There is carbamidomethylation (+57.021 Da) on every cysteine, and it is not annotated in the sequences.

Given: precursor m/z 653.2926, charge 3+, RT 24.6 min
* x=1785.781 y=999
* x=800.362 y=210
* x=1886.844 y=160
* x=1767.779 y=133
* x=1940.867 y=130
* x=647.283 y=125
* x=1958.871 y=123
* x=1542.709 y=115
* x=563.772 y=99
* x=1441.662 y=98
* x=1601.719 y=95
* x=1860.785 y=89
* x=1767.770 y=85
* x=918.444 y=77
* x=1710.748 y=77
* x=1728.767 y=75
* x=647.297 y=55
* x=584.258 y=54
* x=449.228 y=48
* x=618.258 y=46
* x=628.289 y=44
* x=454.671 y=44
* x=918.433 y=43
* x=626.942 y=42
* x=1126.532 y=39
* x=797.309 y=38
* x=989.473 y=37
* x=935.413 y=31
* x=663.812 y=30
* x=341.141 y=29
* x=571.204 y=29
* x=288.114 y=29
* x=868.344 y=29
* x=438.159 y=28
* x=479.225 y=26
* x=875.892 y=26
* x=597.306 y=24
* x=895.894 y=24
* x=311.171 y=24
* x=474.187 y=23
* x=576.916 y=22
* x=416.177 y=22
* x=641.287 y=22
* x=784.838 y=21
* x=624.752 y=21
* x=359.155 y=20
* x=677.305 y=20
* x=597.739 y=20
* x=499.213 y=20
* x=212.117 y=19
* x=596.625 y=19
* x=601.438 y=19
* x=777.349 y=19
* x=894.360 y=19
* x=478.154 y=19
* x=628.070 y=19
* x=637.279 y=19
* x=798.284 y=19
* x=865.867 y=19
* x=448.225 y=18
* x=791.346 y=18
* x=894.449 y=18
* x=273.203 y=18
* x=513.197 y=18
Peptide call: ATGEGTDAEHAGGQIDWSR (99%)
Modifications: none; Monoisotopic mass: 1956.8562 Da; Error: -0.1 ppm; Intensity explained: 61%; Cleavages seen: 12 of 18; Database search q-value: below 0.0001; Protein: RNA polymerase sigma-54 factor (rpoN, Q03408); Residues: 98-116; Species: Caulobacter vibrioides
Ions assigned: y(3) at 448.225, y(8) at 918.444, y(9) at 989.473, y(10) at 1126.532, y(10)²⁺ at 563.772, y(11)²⁺ at 628.289, y(12)²⁺ at 663.812, y(13) at 1441.662, y(14) at 1542.709, y(15)²⁺ at 800.362, y(16) at 1728.767, y(17) at 1785.781, y(18) at 1886.844, b(4) at 359.155, b(5) at 416.177, y(15)-H2O²⁺ at 791.346, y(16)-H2O at 1710.748, y(17)-H2O at 1767.770, y(18)-NH3²⁺ at 935.413, b(4)-H2O at 341.141, b(6)-H2O at 499.213, p-H2O³⁺ at 647.283

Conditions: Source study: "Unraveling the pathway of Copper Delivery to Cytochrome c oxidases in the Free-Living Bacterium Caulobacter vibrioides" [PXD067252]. The sample analysed here came from Caulobacter vibrioides NA1000. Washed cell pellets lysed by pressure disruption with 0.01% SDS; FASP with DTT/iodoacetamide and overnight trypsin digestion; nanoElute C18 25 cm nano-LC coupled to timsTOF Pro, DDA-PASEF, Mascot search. Recorded for this sample: strain: NA1000; material: whole cells. The proteins had been digested by trypsin. Instrument used: timsTOF Pro.